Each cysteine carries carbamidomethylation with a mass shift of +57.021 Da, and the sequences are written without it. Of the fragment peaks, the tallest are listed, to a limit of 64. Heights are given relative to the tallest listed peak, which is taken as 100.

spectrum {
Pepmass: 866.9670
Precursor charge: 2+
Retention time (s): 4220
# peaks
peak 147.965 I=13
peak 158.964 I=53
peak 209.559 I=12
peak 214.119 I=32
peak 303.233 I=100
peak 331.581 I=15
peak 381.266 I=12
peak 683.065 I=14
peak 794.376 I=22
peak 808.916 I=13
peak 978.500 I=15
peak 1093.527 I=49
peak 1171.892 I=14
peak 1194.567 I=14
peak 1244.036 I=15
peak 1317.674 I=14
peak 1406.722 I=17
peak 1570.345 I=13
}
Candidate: VNISLLDALSSTMVNR
Estimated probability: 0.90
Modifications: none | Elemental formula: C73H129N21O25S | Error: +0.3 ppm | Intensity explained: 34% | Bond coverage: 5 of 15 | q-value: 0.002 | Protein: Thylakoid-associated protein slr0729 (slr0729, P72673) | Protein positions: 73-88 | Species: Synechocystis sp. | Order not shown by the fragments: V1-N2, S4-L6, A8-L9, S10-R16
Fragment assignments:
  214.12 b(2)
  794.38 y(7)
  808.92 y(15)-NH3++
  978.50 y(9)
  1093.53 y(10)
  1406.72 y(13)

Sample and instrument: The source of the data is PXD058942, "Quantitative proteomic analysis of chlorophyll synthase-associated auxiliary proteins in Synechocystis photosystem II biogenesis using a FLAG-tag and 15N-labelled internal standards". Biological source: Synechocystis sp. PCC 6803. Thylakoid membranes solubilized with dodecyl-maltoside and glycol-diosgenin; anti-FLAG immunoaffinity purification of FLAG-ChlG; eluate spiked with 15N-labelled concatenated peptide standard; Lys-C/trypsin digestion; LC-MS/MS on Q Exactive HF. For digestion, trypsin was used. Spectra were acquired on Q Exactive HF.